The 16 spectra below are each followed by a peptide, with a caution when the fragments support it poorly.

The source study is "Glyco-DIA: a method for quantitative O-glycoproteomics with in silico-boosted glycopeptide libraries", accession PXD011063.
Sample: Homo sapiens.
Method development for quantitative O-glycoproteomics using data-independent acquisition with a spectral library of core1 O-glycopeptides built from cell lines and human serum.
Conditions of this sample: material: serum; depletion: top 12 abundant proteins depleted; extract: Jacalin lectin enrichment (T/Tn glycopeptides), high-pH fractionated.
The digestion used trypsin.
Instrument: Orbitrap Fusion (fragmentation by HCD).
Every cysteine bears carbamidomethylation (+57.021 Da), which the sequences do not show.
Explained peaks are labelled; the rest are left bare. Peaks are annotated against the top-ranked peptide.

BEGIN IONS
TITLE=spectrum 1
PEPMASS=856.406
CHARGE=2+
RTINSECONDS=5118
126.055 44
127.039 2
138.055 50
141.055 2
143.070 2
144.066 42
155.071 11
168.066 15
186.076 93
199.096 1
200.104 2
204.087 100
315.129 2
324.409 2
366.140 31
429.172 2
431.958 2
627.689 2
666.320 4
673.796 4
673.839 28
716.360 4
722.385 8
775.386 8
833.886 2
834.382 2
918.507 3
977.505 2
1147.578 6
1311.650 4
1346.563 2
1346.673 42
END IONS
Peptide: no confident match

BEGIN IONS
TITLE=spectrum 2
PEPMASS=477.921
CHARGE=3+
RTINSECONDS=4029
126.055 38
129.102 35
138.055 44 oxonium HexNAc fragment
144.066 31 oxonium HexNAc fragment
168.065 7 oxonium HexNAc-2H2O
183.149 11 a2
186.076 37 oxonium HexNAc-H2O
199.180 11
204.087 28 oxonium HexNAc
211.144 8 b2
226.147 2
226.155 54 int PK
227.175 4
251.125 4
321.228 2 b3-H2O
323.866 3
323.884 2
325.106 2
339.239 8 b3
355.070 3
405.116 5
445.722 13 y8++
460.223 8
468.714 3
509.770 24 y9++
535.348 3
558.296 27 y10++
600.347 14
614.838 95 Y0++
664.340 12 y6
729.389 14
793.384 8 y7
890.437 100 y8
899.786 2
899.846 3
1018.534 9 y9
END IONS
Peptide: IPKPEASFSPR, carrying O-linked sugar of composition HexNAc1 (+203.079 Da) at an undetermined site (confidence 90%)

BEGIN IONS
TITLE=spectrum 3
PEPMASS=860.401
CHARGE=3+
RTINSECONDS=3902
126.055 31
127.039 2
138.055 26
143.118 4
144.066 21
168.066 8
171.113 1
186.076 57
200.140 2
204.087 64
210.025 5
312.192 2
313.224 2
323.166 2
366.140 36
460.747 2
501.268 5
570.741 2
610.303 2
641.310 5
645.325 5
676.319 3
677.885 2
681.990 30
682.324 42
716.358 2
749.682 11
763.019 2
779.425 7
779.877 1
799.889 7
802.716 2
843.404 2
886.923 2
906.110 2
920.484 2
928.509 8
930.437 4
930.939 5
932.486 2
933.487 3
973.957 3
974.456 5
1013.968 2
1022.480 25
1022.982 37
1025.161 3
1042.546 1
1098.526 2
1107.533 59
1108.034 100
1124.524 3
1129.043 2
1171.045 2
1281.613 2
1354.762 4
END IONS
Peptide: no peptide assigned

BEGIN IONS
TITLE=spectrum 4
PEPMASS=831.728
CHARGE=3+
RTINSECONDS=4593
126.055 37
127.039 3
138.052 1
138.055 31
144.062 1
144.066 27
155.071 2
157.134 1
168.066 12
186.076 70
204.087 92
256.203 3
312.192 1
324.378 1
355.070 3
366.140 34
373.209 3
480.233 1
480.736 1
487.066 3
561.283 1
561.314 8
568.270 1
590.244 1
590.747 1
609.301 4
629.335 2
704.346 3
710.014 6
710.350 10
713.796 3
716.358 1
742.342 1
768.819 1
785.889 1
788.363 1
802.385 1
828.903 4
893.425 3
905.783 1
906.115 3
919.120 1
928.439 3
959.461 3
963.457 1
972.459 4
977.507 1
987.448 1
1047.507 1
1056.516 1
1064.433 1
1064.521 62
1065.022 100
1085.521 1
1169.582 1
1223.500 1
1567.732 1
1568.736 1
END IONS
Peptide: unassigned

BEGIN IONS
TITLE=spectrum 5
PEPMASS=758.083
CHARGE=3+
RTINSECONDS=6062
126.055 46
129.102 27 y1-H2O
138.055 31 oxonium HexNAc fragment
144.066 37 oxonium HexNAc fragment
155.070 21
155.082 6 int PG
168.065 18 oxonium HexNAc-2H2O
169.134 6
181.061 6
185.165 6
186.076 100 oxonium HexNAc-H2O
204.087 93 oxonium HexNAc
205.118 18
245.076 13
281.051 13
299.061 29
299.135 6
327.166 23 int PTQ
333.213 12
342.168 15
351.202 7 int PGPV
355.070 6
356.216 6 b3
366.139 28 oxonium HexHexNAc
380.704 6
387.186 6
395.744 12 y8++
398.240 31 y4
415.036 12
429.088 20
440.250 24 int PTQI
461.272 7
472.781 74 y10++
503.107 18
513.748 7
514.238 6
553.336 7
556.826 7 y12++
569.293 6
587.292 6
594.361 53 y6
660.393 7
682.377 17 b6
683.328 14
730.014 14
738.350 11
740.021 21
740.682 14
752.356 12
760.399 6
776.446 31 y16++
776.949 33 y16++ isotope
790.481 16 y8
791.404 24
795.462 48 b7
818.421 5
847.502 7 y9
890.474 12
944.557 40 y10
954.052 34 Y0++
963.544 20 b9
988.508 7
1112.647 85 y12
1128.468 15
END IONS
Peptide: ILEPT(O-HexNAc1Hex1)QIPAPGPVPVPGPK (confidence 90%)

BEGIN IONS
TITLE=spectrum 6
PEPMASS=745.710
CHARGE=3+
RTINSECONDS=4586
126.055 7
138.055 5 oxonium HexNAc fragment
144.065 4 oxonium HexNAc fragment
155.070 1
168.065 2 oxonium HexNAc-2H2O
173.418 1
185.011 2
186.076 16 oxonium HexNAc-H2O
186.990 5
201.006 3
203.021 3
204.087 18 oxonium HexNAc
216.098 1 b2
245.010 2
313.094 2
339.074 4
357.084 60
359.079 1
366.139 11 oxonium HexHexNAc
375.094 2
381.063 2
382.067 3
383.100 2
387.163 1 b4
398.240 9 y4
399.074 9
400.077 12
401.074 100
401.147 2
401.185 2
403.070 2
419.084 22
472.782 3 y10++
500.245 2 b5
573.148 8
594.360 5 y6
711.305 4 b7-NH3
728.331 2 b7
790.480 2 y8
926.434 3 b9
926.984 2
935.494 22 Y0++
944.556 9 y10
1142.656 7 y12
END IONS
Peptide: SQGNINNPTPGPVPVPGPK with O-linked sugar of composition HexNAc1Hex1 (+365.132 Da) (unlocalised) (confidence 90%)

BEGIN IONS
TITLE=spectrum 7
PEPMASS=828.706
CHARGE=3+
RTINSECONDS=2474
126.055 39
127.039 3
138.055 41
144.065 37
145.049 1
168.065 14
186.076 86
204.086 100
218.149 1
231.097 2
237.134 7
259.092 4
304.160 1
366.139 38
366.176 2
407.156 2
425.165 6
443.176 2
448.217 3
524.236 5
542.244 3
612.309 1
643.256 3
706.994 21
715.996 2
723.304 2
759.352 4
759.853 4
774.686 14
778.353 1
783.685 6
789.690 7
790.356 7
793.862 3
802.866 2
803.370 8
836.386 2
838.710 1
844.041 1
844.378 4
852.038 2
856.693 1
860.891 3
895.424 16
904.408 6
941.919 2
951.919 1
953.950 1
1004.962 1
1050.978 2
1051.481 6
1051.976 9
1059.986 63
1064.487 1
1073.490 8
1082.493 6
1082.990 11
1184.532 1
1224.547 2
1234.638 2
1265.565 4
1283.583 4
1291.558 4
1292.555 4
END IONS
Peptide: no peptide assigned

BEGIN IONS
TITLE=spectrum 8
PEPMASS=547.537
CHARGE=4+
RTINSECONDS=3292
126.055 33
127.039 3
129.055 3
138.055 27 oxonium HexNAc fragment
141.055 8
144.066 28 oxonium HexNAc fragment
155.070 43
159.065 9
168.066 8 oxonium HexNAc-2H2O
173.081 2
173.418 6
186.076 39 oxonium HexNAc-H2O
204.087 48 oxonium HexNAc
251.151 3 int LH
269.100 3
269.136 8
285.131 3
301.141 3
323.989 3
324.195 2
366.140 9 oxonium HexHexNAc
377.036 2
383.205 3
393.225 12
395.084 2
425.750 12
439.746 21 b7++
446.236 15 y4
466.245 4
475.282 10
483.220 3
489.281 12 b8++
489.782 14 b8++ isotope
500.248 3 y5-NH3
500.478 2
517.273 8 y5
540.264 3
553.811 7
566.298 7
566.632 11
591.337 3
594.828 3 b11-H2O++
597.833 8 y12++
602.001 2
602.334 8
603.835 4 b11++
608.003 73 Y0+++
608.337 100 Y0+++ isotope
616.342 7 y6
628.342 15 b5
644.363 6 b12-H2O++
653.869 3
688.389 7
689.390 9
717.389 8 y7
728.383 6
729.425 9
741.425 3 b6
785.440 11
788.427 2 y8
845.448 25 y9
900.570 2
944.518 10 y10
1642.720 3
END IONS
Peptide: KRVEDLHVGATVAPSSR with O-linked sugar of composition HexNAc1Hex1 (+365.132 Da); the site is not settled (confidence 90%)

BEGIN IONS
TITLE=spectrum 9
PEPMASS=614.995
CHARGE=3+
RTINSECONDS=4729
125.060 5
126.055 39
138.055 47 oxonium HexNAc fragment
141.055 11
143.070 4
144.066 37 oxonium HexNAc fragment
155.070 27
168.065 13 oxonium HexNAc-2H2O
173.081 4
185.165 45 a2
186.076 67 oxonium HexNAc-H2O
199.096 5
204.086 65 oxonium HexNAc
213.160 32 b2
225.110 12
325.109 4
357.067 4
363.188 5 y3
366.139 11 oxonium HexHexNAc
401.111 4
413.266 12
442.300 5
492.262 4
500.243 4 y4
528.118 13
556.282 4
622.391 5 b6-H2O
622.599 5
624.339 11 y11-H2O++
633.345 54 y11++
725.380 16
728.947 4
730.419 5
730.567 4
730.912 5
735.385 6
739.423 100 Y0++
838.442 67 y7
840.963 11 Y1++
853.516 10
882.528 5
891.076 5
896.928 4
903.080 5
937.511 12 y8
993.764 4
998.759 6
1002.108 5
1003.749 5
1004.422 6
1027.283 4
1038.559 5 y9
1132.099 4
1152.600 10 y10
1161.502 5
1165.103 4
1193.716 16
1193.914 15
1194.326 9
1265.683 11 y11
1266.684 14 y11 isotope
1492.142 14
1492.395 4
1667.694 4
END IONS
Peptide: IVINTVPQLHSEK, carrying O-linked sugar of composition HexNAc1Hex1 (+365.132 Da) at an undetermined site (confidence 90%)

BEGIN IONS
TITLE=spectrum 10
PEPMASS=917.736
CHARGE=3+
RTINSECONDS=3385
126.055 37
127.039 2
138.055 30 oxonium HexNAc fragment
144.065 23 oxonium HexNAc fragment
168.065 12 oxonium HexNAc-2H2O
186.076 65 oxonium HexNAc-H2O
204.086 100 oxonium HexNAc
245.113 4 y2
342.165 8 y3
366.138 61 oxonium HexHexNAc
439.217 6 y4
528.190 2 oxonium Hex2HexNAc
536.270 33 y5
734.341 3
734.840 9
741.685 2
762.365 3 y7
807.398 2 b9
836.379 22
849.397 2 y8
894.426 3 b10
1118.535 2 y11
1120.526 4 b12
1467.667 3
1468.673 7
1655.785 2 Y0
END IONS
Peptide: QGPPASPTASPEPPPPE + O-linked sugar of composition HexNAc3Hex3 (+1095.397 Da) (site open) (confidence 90%)

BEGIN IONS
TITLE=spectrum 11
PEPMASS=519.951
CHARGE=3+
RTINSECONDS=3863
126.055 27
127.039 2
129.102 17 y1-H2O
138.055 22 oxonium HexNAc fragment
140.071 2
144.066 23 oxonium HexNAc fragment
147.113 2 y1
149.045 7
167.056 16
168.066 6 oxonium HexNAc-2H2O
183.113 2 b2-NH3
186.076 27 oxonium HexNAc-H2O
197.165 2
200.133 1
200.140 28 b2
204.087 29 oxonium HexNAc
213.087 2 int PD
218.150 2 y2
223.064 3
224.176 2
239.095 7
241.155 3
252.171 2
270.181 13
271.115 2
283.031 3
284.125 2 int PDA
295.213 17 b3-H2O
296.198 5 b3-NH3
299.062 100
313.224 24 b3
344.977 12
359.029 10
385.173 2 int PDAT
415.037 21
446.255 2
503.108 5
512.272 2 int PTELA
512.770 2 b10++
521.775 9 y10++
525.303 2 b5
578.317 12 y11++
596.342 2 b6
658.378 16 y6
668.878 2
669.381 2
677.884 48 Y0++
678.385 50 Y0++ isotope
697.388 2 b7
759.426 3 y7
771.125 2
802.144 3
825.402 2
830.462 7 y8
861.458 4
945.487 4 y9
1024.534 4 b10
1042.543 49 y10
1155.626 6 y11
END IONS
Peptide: AKLPDATPTELAK with O-linked sugar of composition HexNAc1 (+203.079 Da); the site is not settled (confidence 90%)

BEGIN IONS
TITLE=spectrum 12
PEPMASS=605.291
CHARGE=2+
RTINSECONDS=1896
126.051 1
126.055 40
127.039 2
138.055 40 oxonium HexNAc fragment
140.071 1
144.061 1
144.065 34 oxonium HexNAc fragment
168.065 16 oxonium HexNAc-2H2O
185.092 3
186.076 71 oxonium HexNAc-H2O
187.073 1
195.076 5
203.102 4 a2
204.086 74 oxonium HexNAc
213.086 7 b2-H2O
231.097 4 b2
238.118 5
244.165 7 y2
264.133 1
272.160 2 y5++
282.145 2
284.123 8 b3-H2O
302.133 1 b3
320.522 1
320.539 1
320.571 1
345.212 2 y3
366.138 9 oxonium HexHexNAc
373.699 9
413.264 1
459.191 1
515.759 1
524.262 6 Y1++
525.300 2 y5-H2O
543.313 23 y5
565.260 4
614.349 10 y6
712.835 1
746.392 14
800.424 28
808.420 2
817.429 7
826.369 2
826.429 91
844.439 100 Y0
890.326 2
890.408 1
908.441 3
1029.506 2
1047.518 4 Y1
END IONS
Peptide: ETAPTTPK with O-linked sugar of composition HexNAc1Hex1 (+365.132 Da) (unlocalised) (confidence 90%)

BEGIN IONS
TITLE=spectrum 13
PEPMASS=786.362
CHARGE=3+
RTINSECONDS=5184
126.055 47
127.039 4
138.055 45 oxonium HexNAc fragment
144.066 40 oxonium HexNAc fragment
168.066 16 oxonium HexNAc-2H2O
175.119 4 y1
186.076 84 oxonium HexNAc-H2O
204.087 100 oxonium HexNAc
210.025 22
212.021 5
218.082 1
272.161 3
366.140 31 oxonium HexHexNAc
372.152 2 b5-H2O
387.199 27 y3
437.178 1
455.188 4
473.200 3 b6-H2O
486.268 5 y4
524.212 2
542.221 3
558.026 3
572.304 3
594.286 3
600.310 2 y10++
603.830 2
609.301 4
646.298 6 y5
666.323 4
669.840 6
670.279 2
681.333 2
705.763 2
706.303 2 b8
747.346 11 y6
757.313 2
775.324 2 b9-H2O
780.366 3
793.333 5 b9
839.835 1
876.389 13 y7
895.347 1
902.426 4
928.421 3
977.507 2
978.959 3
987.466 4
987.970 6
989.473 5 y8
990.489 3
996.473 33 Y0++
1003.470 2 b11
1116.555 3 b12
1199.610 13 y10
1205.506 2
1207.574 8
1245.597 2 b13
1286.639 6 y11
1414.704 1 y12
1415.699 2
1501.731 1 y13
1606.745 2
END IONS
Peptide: SGGSTTSQSPLLETCVPDR + O-linked sugar of composition HexNAc1Hex1 (+365.132 Da) (site open) (confidence 90%)

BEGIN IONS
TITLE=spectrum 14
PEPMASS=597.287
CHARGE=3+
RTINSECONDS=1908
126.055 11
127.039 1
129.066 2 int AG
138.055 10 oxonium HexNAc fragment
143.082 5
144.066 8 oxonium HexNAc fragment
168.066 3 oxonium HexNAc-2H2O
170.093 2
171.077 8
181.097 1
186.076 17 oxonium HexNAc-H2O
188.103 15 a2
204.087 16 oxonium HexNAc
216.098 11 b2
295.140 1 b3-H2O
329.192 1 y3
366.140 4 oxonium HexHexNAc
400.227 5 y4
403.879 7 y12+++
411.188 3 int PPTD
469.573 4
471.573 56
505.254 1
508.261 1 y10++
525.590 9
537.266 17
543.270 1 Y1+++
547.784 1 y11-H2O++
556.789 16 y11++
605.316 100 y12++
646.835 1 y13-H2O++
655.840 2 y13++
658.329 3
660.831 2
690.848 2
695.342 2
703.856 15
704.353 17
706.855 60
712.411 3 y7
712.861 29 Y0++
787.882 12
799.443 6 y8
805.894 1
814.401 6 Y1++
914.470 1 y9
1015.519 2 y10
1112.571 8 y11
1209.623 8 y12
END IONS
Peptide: NTPPTDSPSKAGPR with O-linked sugar of composition HexNAc1Hex1 (+365.132 Da) (unlocalised) (confidence 90%)

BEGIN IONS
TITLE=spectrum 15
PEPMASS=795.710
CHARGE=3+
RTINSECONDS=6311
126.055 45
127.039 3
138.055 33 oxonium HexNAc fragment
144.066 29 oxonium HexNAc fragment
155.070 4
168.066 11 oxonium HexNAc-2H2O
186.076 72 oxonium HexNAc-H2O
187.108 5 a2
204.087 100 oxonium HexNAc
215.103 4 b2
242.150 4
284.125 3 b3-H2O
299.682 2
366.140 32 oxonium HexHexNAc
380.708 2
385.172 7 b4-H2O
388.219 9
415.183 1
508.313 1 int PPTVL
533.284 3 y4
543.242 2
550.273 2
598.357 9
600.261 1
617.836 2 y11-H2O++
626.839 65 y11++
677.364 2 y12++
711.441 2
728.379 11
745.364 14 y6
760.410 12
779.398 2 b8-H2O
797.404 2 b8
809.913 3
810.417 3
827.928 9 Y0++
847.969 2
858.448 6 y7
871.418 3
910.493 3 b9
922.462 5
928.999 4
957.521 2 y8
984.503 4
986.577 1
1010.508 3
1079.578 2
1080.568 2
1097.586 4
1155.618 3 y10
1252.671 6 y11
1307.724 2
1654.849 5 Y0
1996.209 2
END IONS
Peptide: DVSTPPTVLPDNFPR with O-linked sugar of composition HexNAc2Hex2 (+730.264 Da); the site is not settled (confidence 90%)

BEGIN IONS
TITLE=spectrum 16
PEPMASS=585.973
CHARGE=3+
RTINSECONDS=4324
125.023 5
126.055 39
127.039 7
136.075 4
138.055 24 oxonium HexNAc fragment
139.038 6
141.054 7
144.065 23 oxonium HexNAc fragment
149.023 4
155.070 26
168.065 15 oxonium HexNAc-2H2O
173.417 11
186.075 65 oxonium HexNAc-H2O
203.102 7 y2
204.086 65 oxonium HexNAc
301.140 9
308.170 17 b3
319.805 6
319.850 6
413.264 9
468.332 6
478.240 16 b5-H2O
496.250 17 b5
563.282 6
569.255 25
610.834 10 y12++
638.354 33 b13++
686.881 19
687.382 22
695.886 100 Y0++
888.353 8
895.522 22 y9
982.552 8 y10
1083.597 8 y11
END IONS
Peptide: GIHTSPLGKPSLSP + O-linked sugar of composition HexNAc1Hex1 (+365.132 Da) (site open) (confidence 90%)